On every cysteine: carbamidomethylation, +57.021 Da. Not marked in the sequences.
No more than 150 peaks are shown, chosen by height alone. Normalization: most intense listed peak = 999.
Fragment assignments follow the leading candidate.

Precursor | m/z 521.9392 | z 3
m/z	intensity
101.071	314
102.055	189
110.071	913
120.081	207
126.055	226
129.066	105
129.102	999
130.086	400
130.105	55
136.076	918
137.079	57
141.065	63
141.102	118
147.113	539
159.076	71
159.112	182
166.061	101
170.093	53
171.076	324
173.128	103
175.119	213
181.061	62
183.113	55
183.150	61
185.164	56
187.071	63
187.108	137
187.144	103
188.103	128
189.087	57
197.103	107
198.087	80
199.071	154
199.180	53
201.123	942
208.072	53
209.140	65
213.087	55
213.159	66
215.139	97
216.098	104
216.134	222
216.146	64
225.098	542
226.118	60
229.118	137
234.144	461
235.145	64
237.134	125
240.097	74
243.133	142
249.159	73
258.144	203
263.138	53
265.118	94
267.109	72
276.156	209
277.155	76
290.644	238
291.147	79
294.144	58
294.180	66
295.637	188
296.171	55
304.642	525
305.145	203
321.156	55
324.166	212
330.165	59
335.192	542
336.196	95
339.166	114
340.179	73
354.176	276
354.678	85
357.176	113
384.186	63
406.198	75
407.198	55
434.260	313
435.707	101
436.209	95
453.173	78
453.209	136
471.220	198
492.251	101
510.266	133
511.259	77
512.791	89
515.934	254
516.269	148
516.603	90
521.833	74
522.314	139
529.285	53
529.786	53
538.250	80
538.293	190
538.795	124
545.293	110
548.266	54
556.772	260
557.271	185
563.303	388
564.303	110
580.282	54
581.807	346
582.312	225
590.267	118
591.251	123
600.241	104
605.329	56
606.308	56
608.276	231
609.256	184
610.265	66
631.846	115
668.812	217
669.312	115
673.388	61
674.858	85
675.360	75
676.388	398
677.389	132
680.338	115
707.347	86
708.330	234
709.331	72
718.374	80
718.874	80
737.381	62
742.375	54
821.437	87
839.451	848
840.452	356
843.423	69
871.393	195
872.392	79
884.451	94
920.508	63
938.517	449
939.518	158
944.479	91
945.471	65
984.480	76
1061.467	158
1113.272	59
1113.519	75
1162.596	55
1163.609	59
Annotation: a1 (101.071), immonium E (102.055), immonium H (110.071), y1-18 (129.102), y1-17 (130.086), y1-18 M+1 (130.105), immonium Y (136.076), immonium Y M+1 (137.079), y1 (147.113), internal-SV-28 (159.112), internal-TS-18 (171.076), internal-VT-28 (173.128), internal-VT-18 (183.113), internal-SV (187.108), a2 (188.103), internal-TS (189.087), internal-SH-28 (197.103), b2-18 (198.087), b2-17 (199.071), internal-VT (201.123), internal-HV-28 (209.140), internal-LE-28 (215.139), b2 (216.098), y2-18 (216.134), internal-SH (225.098), internal-EV (229.118), y2 (234.144), internal-VY-28 (235.145), internal-HV (237.134), internal-LE (243.133), internal-YL-28 (249.159), internal-VY (263.138), internal-YL (277.155), b6-18^2 (304.642), b6-18^2 M+1 (305.145), internal-VSH (324.166), internal-EVT (330.165), y3 (335.192), y3 M+1 (336.196), b7-18^2 (354.176), b7-18^2 M+1 (354.678), b4-18 (384.186), internal-YLE (406.198), y4 (434.260), b8-18^2 (435.707), b8-18^2 M+1 (436.209), b5-18 (471.220), b9-18^2 (492.251), precursor-18^3 (515.934), precursor-18^3 M+1 (516.269), precursor-18^3 M+2 (516.603), y9-18^2 (529.285), y9-18^2 M+1 (529.786), y9^2 (538.293), y9^2 M+1 (538.795), y5-18 (545.293), b10-18^2 (556.772), b10-18^2 M+1 (557.271), y5 (563.303), y5 M+1 (564.303), y10^2 (581.807), y10^2 M+1 (582.312), b11-18^2 (606.308), b6-18 (608.276), b6-17 (609.256), b6-17 M+1 (610.265), y12^2 (674.858), y12^2 M+1 (675.360), y6 (676.388), y6 M+1 (677.389), b7-18 (707.347), b7-17 (708.330), b7-17 M+1 (709.331), y13^2 (718.374), y13^2 M+1 (718.874), y7-18 (821.437), y7 (839.451), y7 M+1 (840.452), b8-17 (871.393), b8-17 M+1 (872.392), y8-18 (920.508), y8 (938.517), y8 M+1 (939.518), b9-17 (984.480), b10-17 (1113.519)
Candidate sequences:
  QSSVSHVYLEVTSK, probability 99%
Theoretical neutral mass: 1562.7940 Da
Mass error: +1.1 ppm
Matched intensity: 75%
Bond coverage: 12 of 13

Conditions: Protease for the digest: trypsin. Analysis was carried out on Q Exactive HF-X.